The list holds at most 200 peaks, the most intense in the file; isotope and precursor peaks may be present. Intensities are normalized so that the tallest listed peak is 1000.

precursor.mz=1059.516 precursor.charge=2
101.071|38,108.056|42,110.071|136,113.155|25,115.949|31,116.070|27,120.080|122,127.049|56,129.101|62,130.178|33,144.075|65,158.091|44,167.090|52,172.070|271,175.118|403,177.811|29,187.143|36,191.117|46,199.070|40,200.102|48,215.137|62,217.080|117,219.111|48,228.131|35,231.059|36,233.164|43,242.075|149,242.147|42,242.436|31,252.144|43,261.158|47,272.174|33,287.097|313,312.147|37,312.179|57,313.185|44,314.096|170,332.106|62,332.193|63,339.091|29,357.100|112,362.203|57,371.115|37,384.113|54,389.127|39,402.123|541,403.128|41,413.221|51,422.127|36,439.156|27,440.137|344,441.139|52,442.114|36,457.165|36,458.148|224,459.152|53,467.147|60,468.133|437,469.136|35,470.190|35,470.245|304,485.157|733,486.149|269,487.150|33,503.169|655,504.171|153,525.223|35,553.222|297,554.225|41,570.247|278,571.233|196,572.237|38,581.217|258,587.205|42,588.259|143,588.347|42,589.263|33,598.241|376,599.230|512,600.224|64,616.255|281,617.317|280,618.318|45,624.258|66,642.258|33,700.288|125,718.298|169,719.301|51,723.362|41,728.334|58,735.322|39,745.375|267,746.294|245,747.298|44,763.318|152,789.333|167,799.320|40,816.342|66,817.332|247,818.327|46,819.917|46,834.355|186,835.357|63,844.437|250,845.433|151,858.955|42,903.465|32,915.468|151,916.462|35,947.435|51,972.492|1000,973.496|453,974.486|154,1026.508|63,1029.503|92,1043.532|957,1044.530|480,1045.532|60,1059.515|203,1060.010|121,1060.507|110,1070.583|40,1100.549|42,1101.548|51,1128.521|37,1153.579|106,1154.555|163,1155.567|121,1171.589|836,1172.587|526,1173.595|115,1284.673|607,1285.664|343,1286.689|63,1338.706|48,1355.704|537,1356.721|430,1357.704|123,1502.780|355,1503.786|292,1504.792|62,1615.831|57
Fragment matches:
y1+	175.118
y2+	312.179
y3+	413.221
y4+	470.245
y5+	617.317
y6+	745.375
y7+	844.437
y8+	915.468
y9+	972.492
y10+	1043.532
y11+	1171.589
y12+	1284.673
y13+	1355.704
y14+	1502.780
y15+	1615.831
y16++	858.955
b2+	172.070
b3+	287.097
b4+	402.123
b5+	503.169
b6+	616.255
b7+	763.318
b8+	834.355
b9+	947.435
y1-NH3+	158.091
y6-NH3+	728.334
y10-NH3+	1026.508
y11-H2O+	1153.579
y11-NH3+	1154.555
b4-H2O+	384.113
b5-H2O+	485.157
b6-H2O+	598.241
b8-H2O+	816.342
b11-H2O+	1128.521
a2+	144.075
a6+	588.259
a7+	735.322
parent++	1059.515
int. TL-CO	187.143
int. FA-CO	191.117
int. DT-H2O	199.070
int. QA	200.102
int. TL	215.137
int. DT	217.080
int. FA	219.111
int. VQ	228.131
int. DD	231.059
int. LF-CO	233.164
int. LQ	242.147
int. LF	261.158
int. ALQ	313.185
int. DDT-H2O	314.096
int. DDT	332.106
int. LFA	332.193
int. TLF	362.203
int. GDDT	389.127
immonium Q	101.071
immonium H	110.071
immonium F	120.080
b4+ 13C	403.128
b5+ 13C	504.171
a6+ 13C	589.263
y5+ 13C	618.318
b8+ 13C	835.357
y7+ 13C	845.433
y9+ 13C	973.496
y10+ 13C	1044.530
y10+ 13C2	1045.532
parent++ 13C	1060.010
parent++ 13C2	1060.507
y11-NH3+ 13C	1155.567
y11+ 13C	1172.587
y11+ 13C2	1173.595
y14+ 13C	1503.786
y14+ 13C2	1504.792
What it could be:
- [Carbamidomethyl]-GGDDTLFALQAGAVQFGTHR - moderate
Observed mass: 2117.017 Da

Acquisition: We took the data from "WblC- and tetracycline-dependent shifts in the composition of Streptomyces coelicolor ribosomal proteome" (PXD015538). The sample was prepared from Streptomyces coelicolor A3(2). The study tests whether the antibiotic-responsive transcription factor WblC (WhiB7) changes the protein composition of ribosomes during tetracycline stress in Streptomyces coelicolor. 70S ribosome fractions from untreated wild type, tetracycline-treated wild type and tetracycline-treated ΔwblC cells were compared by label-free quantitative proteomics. Sample details: strain: A3(2); material: 70S ribosome fraction; genotype: wblC deletion mutant; treatment: tetracycline; dose: 0.25 µg/ml; time: 2 h. Enzyme: trypsin. Data were collected with HCD fragmentation on Q Exactive.